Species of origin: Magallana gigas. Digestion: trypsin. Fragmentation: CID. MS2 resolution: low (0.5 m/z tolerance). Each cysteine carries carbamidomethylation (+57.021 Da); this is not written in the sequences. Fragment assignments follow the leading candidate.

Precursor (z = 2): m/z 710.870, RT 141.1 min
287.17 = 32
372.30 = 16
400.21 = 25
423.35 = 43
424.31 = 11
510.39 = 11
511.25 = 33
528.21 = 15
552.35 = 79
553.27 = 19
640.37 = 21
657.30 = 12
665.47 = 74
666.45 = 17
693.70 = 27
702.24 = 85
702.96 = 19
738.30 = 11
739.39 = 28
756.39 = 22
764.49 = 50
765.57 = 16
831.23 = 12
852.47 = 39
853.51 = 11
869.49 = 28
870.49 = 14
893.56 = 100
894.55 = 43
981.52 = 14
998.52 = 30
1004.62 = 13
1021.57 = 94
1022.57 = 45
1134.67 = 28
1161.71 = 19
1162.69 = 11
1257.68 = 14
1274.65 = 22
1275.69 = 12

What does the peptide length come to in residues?
12 residues long.

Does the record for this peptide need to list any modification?
No modification to report.

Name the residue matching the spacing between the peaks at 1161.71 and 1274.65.
The match is leucine or isoleucine (L/I): gap 112.94, residue mass 113.08.

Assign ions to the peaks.
287.17 is b3, 372.30 is a4, 400.21 is b4, 423.35 is y3, 424.31 is y3 13C, 510.39 is b5-H2O, 511.25 is b5-NH3 or y8^2, 528.21 is b5, 552.35 is y4, 553.27 is y4 13C, 640.37 is b6-NH3, 657.30 is b6, 665.47 is y5, 666.45 is y5 13C, 702.24 is precursor-H2O^2, 738.30 is b7-H2O, 739.39 is b7-NH3, 756.39 is b7, 764.49 is y6, 765.57 is y6 13C, 852.47 is b8-NH3, 853.51 is b8-NH3 13C, 869.49 is b8, 870.49 is b8 13C, 893.56 is y7, 894.55 is y7 13C, 981.52 is b9-NH3, 998.52 is b9, 1004.62 is y8-NH3, 1021.57 is y8, 1022.57 is y8 13C, 1134.67 is y9, 1161.71 is b10, 1162.69 is b10 13C, 1257.68 is b11-NH3, 1274.65 is b11, 1275.69 is b11 13C

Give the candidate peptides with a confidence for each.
{"DGNLQEVLEYLK": "99%"}

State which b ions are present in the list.
b3, b4, b5, b6, b7, b8, b9, b10 and b11.